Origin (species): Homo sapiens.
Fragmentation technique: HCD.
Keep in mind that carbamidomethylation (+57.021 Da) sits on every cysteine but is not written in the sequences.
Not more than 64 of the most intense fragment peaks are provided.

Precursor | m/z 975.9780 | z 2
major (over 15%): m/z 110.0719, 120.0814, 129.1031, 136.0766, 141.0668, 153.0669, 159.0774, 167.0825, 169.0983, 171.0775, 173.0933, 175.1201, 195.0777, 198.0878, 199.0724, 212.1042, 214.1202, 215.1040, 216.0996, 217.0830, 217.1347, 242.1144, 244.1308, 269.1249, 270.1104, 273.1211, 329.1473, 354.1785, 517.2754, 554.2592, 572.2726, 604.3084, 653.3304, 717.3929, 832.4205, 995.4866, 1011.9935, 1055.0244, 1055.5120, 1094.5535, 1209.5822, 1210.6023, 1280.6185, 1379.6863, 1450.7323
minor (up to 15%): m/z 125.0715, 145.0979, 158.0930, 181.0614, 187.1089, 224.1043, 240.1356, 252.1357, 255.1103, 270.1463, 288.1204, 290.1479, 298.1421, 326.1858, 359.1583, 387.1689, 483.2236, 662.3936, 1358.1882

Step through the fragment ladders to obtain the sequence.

Precursor (2+) at m/z 975.9780: neutral mass 1949.941 Da.

y series (read from the C-terminus; start 19.018, water plus a proton):
y1 175.1201: +156.1023 = R
y2 290.1479: +115.0278 = D
y4 517.2754: +227.1275 = a gap that may be A + R, or L/I + N, or Q + V (this step gives no order)
y5 604.3084: +87.0330 = S
y6 717.3929: +113.0845 = L/I
y7 832.4205: +115.0276 = D
y8 995.4866: +163.0661 = Y
y9 1094.5535: +99.0669 = V
y10 1209.5822: +115.0287 = D
y11 1280.6185: +71.0363 = A
y12 1379.6863: +99.0678 = V
y13 1450.7323: +71.0460 = A
Spacing between the final y ion and MH+: 500.22 = an open gap

Start at 1.007 (a proton) and follow the b series from the N-terminus:
b? 214.1202: +213.1129 = a gap that may be G + R, or N + V (this step gives no order)
b? 329.1473: +115.0271 = D
b? 572.2726: +243.1253 = a gap that may be D + K, or R + S (this step gives no order)

b 329.1473 plus y 1450.7323 differs from the neutral mass plus two protons by 172.08 = a gap that may be A + T (this step gives no order)

Partial sequence: [gap 213.1129]D[gap 172.08]AVADVYDLS[gap 227.1275]DR. L is written for L/I.

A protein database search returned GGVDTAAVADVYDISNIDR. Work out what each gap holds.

- GGV: calculated 213.111, observed 213.1129
- TA: calculated 172.085, observed 172.08
- NI: calculated 227.127, observed 227.1275
Peptide mass: 1949.933 Da (calculated).

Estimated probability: 99%
Annotated peaks: 136.0766: imm Y, 145.0979: int(TA-CO), 158.0930: y(1)-NH3, 173.0933: int(TA), 175.1201: y(1), 187.1089: int(VD-CO), 199.0724: int(DT-H2O), 214.1202: b(3), 215.1040: int(VD), 217.0830: int(DT), 244.1308: int(TAA), 270.1104: int(DTA-H2O), 273.1211: y(2)-NH3, 288.1204: int(DTA), 290.1479: y(2), 329.1473: b(4), 359.1583: int(DTAA), 483.2236: b(6)-H2O, 517.2754: y(4), 554.2592: b(7)-H2O, 572.2726: b(7), 604.3084: y(5), 653.3304: b(8)-H2O, 717.3929: y(6), 832.4205: y(7), 995.4866: y(8), 1094.5535: y(9), 1209.5822: y(10), 1280.6185: y(11), 1379.6863: y(12), 1450.7323: y(13)